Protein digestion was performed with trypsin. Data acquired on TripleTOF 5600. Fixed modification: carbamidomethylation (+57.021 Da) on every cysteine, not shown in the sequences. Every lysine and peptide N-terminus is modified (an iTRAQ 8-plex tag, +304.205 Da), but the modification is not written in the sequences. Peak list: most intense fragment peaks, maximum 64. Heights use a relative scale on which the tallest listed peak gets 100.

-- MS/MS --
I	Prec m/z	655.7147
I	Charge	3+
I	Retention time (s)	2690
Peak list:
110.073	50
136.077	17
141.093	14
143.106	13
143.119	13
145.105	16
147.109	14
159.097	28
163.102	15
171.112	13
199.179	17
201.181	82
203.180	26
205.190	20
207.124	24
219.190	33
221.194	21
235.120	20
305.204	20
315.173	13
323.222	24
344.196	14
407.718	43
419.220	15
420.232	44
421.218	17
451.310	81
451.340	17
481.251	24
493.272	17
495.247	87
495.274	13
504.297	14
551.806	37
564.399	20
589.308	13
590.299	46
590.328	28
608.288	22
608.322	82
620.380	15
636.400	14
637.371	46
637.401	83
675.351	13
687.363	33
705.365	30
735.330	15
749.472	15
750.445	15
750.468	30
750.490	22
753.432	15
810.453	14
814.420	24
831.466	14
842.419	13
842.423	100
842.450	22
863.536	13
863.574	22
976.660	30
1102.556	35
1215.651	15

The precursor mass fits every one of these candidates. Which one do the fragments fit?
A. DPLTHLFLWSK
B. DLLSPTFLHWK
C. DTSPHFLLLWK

C.

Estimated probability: 0.99
Identified fragments: 110.073 [imm. H] | 207.124 [internal-PH-CO] | 235.120 [internal-PH] | 420.232 [b1] | 451.310 [y1] | 495.247 [b6^2] | 495.274 [internal-PHFL] | 551.806 [b7^2] | 590.299 [b3-H2O] | 608.322 [b3] | 620.380 [y2-NH3] | 637.401 [y2] | 687.363 [b4-H2O] | 705.365 [b4] | 750.490 [y3] | 842.423 [b5] | 863.574 [y4] | 976.660 [y5] | 1215.651 [b8]